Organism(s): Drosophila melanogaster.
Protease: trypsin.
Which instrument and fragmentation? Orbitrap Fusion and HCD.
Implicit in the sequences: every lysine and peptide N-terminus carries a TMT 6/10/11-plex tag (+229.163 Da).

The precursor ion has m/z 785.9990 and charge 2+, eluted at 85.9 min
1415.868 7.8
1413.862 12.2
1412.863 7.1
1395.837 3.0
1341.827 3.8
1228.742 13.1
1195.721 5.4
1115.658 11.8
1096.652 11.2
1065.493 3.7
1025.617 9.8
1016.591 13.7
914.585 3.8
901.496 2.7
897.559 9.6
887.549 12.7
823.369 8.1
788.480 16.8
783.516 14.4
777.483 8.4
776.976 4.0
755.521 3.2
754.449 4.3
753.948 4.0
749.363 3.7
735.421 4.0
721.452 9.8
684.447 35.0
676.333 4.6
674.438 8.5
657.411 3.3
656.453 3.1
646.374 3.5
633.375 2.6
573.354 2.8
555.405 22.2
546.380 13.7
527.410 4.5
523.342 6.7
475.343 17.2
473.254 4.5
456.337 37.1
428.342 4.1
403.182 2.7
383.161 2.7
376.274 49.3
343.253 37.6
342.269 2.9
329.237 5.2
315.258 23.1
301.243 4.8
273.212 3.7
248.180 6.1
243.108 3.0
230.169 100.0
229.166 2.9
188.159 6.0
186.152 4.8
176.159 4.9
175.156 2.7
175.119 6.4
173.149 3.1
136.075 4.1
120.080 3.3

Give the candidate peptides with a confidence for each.
ILVEVNQAVK (99%)

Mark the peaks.
376.274 = y_1 | 475.343 = y_2 | 546.380 = y_3 | 674.438 = y_4 | 788.480 = y_5 | 887.549 = y_6 | 1016.591 = y_7 | 1115.658 = y_8 | 1228.742 = y_9 | 343.253 = b_1 | 456.337 = b_2 | 555.405 = b_3 | 684.447 = b_4 | 783.516 = b_5 | 897.559 = b_6 | 1025.617 = b_7 | 1096.652 = b_8 | 1195.721 = b_9 | 657.411 = y_4-NH3 | 315.258 = a_1 | 428.342 = a_2 | 527.410 = a_3 | 656.453 = a_4 | 755.521 = a_5 | 777.483 = p-NH3(2+) | 243.108 = int. NQ | 230.169 = tag ion

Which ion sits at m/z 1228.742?
Ion y_9 is the peak at m/z 1228.742: the last 9 residues (LVEVNQAVK), charge 1+.

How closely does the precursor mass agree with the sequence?
Error in ppm: -1.6 (calculated m/z 786.0003).

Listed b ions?
b1, b2, b3, b4, b5, b6, b7, b8 and b9.

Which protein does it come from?
SD10031p (RhoGEF2-RD, E8NH10), residues 922 to 931; it is shared, with other genes numbering 1.